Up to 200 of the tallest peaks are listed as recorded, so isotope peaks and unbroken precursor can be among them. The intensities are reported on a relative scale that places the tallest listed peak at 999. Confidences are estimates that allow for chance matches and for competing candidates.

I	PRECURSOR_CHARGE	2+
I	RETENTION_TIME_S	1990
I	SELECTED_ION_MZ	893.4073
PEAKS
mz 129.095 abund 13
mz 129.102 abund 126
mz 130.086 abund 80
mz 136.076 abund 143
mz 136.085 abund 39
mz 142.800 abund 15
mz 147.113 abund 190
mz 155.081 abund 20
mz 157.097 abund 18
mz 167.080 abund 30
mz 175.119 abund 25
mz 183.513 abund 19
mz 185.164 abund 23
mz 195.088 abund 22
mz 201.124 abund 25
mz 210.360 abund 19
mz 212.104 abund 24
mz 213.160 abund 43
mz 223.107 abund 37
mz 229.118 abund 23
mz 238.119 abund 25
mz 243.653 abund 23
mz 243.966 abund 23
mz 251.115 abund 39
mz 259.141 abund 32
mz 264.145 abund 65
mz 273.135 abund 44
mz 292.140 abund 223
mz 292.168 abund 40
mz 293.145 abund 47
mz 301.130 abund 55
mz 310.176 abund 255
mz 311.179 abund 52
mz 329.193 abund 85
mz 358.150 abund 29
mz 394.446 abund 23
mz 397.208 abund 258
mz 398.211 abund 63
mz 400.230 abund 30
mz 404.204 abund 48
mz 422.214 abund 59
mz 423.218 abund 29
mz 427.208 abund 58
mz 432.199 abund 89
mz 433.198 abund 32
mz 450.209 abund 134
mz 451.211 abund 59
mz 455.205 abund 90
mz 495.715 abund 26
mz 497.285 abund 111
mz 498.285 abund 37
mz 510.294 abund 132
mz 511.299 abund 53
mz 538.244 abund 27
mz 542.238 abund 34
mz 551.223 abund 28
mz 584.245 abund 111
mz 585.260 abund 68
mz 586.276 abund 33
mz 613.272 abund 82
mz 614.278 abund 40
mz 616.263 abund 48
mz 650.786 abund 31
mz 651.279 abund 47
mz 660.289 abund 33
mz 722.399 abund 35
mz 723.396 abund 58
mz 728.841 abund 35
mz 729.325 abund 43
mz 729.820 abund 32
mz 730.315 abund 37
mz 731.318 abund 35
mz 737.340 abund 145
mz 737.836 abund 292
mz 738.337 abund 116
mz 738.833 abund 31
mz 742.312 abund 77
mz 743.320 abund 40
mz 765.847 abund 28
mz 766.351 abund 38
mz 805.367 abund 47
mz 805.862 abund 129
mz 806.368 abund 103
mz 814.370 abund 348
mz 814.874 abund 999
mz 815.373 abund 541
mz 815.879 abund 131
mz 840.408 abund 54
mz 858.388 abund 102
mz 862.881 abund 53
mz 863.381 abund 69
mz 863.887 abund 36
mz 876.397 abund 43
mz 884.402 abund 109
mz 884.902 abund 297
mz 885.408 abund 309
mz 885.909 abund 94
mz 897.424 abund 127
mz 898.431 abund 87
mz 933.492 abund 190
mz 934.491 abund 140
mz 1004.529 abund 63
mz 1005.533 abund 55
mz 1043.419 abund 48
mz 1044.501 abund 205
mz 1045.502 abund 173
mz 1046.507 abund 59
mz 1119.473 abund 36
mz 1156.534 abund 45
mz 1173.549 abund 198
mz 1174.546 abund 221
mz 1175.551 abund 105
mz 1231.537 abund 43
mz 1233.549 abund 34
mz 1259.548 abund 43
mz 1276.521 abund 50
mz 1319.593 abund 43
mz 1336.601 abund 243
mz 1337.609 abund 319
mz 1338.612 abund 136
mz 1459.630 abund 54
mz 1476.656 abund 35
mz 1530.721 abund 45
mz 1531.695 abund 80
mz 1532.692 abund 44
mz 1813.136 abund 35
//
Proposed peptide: ASPGHYEFGNSELSYK
Reliability: high
PTMs: none; Theoretical neutral mass: 1784.8006 Da; From protein: PDZ and LIM domain protein 3 isoform X1 (LOC103517780, A0A1S3DG36); Protein's organism: Diaphorina citri; Observed mass: 1784.800 Da
Assigned peaks: 129.102 (y1-H2O) | 130.086 (y1-NH3) | 136.076 (imm(Y)) | 147.113 (y1) | 155.081 (internal-PG) | 195.088 (internal-GH) | 201.124 (internal-LS) | 238.119 (b3-H2O) | 273.135 (internal-HY-CO) | 292.140 (internal-PGH) | 292.168 (y2-H2O) | 293.145 (internal-PGH M+1) | 301.130 (internal-HY) | 310.176 (y2) | 311.179 (y2 M+1) | 358.150 (internal-GHY) | 397.208 (y3) | 398.211 (y3 M+1) | 422.214 (a5) | 423.218 (a5 M+1) | 432.199 (b5-H2O) | 433.198 (b5-H2O M+1) | 450.209 (b5) | 451.211 (b5 M+1) | 455.205 (internal-PGHY) | 510.294 (y4) | 511.299 (y4 M+1) | 584.245 (internal-PGHYE) | 613.272 (b6) | 614.278 (b6 M+1) | 660.289 (y11-NH3²⁺) | 730.315 (b14-NH3²⁺) | 731.318 (internal-PGHYEF) | 737.340 (y12²⁺) | 742.312 (b7) | 743.320 (b7 M+1) | 765.847 (y13²⁺) | 766.351 (y13²⁺ M+1) | 805.367 (y14-H2O²⁺) | 805.862 (y14-NH3²⁺) | 806.368 (y14-NH3²⁺ M+1) | 814.370 (y14²⁺) | 840.408 (y7) | 884.402 (precursor-H2O²⁺) | 884.902 (precursor-NH3²⁺) | 885.408 (precursor-NH3²⁺ M+1) | 885.909 (precursor-NH3²⁺ M+2) | 897.424 (y8) | 898.431 (y8 M+1) | 1043.419 (b10-NH3) | 1044.501 (y9) | 1045.502 (y9 M+1) | 1046.507 (y9 M+2) | 1173.549 (y10) | 1174.546 (y10 M+1) | 1175.551 (y10 M+2) | 1276.521 (b12) | 1319.593 (y11-NH3) | 1336.601 (y11) | 1337.609 (y11 M+1) | 1338.612 (y11 M+2)

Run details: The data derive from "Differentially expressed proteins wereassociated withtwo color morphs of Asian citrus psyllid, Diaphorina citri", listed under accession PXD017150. Material from Diaphorina citri was analysed. Peptides were produced with trypsin as the protease. Measurements were performed with Q Exactive as the instrument.